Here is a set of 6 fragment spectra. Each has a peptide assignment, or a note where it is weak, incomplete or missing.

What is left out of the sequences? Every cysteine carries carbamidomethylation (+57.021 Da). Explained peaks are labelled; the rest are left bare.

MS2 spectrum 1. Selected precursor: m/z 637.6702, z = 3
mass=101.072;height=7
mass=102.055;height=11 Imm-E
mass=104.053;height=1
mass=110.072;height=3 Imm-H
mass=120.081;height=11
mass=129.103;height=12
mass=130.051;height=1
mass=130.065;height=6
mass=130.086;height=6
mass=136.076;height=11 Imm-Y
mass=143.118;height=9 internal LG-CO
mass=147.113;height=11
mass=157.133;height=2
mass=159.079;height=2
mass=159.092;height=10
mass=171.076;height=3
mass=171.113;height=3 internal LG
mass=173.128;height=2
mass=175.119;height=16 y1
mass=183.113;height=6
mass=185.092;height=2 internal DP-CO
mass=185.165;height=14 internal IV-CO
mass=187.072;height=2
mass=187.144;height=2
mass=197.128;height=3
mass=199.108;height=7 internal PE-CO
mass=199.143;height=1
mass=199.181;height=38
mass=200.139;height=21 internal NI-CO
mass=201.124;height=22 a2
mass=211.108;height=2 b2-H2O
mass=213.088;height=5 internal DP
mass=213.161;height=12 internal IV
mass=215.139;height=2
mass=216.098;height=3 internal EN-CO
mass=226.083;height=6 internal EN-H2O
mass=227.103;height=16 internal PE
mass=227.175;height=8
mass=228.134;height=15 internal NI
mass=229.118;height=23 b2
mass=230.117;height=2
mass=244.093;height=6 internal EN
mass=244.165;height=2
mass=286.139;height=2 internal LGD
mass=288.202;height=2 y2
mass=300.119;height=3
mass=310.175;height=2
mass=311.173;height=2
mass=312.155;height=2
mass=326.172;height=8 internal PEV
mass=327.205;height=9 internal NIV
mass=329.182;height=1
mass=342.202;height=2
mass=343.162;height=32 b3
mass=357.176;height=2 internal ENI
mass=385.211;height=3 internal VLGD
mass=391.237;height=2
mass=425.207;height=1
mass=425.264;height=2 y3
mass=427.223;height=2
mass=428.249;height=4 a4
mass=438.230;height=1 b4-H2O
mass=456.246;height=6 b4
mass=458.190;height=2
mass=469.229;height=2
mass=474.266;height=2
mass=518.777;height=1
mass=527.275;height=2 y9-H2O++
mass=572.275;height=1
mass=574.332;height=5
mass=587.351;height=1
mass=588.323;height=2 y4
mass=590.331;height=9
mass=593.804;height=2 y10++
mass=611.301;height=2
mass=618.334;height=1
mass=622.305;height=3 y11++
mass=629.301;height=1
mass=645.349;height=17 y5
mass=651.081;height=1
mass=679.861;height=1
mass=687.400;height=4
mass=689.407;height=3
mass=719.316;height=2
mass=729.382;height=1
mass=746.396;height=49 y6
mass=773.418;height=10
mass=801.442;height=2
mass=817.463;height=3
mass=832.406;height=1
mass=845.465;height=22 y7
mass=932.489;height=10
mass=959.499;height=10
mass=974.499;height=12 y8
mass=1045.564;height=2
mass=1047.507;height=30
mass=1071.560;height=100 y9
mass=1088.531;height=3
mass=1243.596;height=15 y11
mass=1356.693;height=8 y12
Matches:
1) VENIVLGDPEVTGYHLR: 99%
Mods: none
Calculated monoisotopic mass: 1909.9898 Da
Source protein: Fibronectin type-III domain-containing protein (Tb09.160.0650, Q38FX4)
Protein positions: 2207-2223
Protein's organism: Trypanosoma brucei

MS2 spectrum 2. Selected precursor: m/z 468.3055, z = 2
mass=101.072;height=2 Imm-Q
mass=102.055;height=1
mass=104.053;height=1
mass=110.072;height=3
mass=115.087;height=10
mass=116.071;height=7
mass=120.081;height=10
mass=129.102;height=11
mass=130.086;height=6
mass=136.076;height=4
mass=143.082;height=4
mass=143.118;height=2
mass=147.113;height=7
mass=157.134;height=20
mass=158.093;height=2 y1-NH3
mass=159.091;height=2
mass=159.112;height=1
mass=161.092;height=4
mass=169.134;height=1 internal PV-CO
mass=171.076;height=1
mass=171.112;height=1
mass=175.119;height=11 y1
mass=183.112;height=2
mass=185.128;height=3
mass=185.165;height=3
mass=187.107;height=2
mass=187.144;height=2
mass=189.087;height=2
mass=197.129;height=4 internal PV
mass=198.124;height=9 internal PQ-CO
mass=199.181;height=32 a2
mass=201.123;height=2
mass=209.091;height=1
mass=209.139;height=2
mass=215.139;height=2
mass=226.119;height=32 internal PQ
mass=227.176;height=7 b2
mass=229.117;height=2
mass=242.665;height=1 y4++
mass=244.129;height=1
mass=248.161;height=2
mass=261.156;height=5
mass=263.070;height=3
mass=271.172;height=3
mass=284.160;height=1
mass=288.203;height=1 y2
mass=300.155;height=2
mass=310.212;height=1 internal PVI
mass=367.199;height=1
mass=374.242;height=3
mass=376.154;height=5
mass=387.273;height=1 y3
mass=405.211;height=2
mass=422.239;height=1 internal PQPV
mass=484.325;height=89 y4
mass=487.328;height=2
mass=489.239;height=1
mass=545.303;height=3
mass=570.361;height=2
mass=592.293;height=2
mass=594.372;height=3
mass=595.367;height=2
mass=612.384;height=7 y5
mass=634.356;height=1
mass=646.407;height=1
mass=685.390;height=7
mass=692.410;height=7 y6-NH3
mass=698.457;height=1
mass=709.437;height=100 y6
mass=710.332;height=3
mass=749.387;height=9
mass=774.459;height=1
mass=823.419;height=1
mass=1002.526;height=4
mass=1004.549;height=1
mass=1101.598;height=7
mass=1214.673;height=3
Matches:
1) ILPQPVIR: 99%
Mods: none
Calculated monoisotopic mass: 934.5964 Da
Source protein: Glycosylphosphatidylinositol (GPI) anchor, putative (Tb04.29M18.520, Q583K1)
Protein positions: 533-540
Protein's organism: Trypanosoma brucei

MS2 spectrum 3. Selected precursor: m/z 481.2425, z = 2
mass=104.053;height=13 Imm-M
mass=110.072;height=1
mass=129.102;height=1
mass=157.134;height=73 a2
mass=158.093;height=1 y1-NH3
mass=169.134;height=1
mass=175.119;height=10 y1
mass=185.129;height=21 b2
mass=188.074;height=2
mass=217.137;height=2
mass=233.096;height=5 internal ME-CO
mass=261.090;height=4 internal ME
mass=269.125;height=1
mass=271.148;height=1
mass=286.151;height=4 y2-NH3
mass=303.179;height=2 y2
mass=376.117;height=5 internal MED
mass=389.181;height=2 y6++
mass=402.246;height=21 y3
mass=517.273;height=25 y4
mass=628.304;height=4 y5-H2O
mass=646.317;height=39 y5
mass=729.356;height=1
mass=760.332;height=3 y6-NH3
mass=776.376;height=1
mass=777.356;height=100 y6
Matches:
1) AIMEDVQR: 99%
Mods: none
Calculated monoisotopic mass: 960.4699 Da
Source protein: STI1 domain-containing protein (Tb06.4F7.320, Q585Z8)
Protein positions: 369-376
Protein's organism: Trypanosoma brucei

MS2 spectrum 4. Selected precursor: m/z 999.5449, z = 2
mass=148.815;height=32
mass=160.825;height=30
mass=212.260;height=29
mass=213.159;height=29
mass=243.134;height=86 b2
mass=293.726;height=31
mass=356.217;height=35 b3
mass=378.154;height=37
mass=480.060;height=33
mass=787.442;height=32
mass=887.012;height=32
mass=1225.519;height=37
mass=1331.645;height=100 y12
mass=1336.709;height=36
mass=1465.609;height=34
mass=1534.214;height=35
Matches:
1) LELVVLPDAADQLMLTEK: 60%

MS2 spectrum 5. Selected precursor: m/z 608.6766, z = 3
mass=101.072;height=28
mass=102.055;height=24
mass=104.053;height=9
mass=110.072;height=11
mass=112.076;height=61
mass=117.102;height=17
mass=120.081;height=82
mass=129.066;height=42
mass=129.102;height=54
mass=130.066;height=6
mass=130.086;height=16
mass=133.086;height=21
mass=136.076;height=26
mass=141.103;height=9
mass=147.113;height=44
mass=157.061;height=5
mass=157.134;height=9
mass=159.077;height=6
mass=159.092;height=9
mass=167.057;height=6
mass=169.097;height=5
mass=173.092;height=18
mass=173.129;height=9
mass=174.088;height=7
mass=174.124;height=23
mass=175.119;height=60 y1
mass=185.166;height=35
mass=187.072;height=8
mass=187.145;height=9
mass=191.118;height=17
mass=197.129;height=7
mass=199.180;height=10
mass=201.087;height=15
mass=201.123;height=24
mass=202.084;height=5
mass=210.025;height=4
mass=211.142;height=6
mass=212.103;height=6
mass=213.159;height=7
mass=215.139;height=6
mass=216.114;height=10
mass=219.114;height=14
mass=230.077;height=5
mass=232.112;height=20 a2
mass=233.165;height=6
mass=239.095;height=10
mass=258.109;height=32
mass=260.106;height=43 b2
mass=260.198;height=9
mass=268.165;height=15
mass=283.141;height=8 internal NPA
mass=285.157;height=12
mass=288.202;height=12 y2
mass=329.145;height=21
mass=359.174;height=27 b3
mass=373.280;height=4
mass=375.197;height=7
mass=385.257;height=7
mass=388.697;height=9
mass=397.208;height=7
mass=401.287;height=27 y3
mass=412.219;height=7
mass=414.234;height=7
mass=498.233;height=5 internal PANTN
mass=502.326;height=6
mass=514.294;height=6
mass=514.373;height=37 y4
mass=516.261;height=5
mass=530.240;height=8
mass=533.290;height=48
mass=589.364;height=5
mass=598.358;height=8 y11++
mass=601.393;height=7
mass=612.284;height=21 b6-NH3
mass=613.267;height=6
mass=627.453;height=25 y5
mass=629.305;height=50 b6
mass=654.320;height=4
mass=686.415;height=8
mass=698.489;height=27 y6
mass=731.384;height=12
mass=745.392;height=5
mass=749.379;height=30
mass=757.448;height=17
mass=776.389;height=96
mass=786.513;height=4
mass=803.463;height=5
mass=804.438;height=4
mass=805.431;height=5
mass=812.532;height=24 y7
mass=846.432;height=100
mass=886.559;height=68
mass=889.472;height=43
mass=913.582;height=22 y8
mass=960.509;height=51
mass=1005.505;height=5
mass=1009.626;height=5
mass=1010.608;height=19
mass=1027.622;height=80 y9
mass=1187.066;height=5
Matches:
1) VCVVGNPANTNALILLR: 99%
Mods: only the fixed ones
Calculated monoisotopic mass: 1823.0087 Da
Source protein: Malate dehydrogenase (Tb11.01.3040, Q383F3)
Protein positions: 127-143
Protein's organism: Trypanosoma brucei

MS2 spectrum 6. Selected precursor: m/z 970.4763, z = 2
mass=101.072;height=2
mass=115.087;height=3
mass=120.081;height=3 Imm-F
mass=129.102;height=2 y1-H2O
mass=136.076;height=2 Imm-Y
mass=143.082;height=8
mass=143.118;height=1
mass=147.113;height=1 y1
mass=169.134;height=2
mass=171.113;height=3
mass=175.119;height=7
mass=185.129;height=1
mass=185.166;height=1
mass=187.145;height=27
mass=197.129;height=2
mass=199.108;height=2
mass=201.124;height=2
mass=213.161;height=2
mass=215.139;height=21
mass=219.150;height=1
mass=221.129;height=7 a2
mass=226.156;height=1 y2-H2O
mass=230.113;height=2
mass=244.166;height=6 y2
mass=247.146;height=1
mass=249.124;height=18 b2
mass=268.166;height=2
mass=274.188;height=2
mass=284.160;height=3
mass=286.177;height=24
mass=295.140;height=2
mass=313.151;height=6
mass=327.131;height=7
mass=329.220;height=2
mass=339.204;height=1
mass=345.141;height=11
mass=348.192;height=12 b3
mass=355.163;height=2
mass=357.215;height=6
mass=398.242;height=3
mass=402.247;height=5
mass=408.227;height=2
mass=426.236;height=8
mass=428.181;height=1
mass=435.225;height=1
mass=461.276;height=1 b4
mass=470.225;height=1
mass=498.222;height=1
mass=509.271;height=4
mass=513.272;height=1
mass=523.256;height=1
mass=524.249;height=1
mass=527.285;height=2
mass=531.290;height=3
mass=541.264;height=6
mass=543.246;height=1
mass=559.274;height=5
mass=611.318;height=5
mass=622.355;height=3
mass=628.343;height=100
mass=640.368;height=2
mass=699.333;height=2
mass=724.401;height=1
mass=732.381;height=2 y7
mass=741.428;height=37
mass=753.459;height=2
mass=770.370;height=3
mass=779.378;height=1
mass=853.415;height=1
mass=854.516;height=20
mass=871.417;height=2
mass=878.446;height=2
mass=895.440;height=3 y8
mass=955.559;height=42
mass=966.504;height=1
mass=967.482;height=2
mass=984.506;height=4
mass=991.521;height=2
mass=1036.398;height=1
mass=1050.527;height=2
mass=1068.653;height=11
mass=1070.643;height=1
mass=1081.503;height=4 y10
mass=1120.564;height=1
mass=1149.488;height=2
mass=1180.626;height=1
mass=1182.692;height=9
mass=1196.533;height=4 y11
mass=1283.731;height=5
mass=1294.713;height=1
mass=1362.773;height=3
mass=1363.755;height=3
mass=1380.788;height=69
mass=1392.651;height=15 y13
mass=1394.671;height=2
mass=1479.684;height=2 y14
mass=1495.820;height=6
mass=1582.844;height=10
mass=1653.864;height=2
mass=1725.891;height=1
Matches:
1) TFVLSPVDGEYGCSALPK: 90%
Mods: only the fixed ones
Calculated monoisotopic mass: 1938.9397 Da
Source protein: Uncharacterized protein (Tb11.01.2880, Q383H0)
Protein's organism: Trypanosoma brucei

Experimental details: Source species: Trypanosoma brucei. Proteins were proteolysed with trypsin. Instrument = Q Exactive. Charge deconvolution was applied to those fragments whose charge was readable.